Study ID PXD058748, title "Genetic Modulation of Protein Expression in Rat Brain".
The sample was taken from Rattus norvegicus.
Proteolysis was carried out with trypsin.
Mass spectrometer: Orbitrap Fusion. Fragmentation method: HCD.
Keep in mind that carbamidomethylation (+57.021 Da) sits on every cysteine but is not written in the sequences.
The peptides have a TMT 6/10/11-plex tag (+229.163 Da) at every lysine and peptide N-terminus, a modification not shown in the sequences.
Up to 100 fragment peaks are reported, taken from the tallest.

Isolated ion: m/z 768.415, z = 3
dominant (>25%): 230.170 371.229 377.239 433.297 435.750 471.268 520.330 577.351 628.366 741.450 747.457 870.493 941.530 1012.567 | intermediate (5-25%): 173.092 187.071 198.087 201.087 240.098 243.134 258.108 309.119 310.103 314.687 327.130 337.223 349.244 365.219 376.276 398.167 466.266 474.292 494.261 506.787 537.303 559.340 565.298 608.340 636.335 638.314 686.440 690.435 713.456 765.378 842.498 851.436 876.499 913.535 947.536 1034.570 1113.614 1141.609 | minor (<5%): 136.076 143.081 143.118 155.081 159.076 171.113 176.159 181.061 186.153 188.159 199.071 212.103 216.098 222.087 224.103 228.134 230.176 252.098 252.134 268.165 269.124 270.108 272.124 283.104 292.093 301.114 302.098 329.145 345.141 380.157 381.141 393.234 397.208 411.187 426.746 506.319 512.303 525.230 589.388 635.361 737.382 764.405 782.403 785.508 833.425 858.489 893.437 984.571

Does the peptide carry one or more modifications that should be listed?
No, there is none to report.

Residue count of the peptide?
19 residues.

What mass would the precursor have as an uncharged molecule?
Neutral mass: 2302.223 Da; formula: (m/z − 1.00728) × 3.

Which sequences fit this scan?
#1 FPPGLEAAEQSAEGLGSGK, 0.99

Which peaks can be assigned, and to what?
143.08 internal AA; 143.12 internal GL-CO; 155.08 internal PG; 159.08 internal SA; 171.11 internal GL; 173.09 internal EA-CO; 187.07 internal EG; 198.09 internal QS-H2O; 201.09 internal EA; 216.10 internal QS; 228.13 internal GLG; 230.17 tag ion; 240.10 internal EQ-H2O; 243.13 internal LE; 252.13 internal PPG; 258.11 internal EQ; 268.17 internal PGL; 272.12 internal EAA; 327.13 internal EQS-H2O; 329.15 internal AEQ; 345.14 internal EQS; 349.24 a1; 365.22 internal PPGL; 376.28 y1; 377.24 b1; 397.21 internal PGLE; 433.30 y2; 474.29 b2; 494.26 internal PPGLE; 520.33 y3; 559.34 y4-H2O; 565.30 internal PPGLEA; 577.35 y4; 628.37 b4; 690.44 y5; 713.46 a5; 741.45 b5; 747.46 y6; 842.50 a6; 858.49 y7-H2O; 870.49 b6; 876.50 y7; 913.54 a7; 941.53 b7; 947.54 y8; 984.57 a8; 1012.57 b8; 1034.57 y9; 1113.61 a9; 1141.61 b9

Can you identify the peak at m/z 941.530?
The peak at m/z 941.530 is the ion b7, which here means the first 7 residues (FPPGLEA), charge 1+.

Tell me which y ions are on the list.
y1, y2, y3, y4, y5, y6, y7, y8 and y9.